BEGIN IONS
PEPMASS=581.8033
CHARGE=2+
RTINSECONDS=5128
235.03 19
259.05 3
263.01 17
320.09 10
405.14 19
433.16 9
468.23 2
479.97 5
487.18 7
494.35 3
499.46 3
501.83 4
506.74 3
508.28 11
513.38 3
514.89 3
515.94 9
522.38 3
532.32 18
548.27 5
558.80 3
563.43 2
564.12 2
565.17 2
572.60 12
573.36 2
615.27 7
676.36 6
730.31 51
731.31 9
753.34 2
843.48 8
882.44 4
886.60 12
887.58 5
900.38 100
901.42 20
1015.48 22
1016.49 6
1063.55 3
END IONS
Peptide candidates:
- VYGIDKPLEE, firm
Modified residues: none
Monoisotopic mass: 1161.5918 Da
Precursor error: +0.3 ppm
Termini: one end was not made by the enzyme
Assigned peaks:
m/z 900.38: y8+
m/z 730.31: y6+
m/z 1015.48: b9+
m/z 901.42: y8+ isotope
m/z 235.03: a2+
m/z 405.14: a4+
m/z 532.32: y9++
m/z 263.01: b2+
m/z 886.60: b8+
m/z 572.60: parent-H2O++
m/z 508.28: b9++
m/z 320.09: b3+
m/z 433.16: b4+
m/z 731.31: y6+ isotope
m/z 843.48: y7+
m/z 487.18: y4+
m/z 615.27: y5+
m/z 1016.49: b9+ isotope
m/z 676.36: b6+
m/z 548.27: b5+
m/z 887.58: b8+ isotope
m/z 882.44: y8-H2O+
m/z 259.05: y2-H2O+
m/z 1063.55: y9+

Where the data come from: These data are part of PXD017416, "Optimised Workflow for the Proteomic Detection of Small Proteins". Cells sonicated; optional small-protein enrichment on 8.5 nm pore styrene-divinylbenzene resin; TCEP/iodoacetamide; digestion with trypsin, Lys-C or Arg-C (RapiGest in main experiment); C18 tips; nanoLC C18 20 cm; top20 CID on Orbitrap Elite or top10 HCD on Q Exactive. Recorded for this sample: organism: Bacillus subtilis; strain: 168 trp+; material: cells; extract: Arg-C digest; method: LTQ Orbitrap Elite, CID. Cleaved with trypsin. The peptide ions were fragmented by CID. Fragment masses are of low resolution, good to about 0.5 m/z.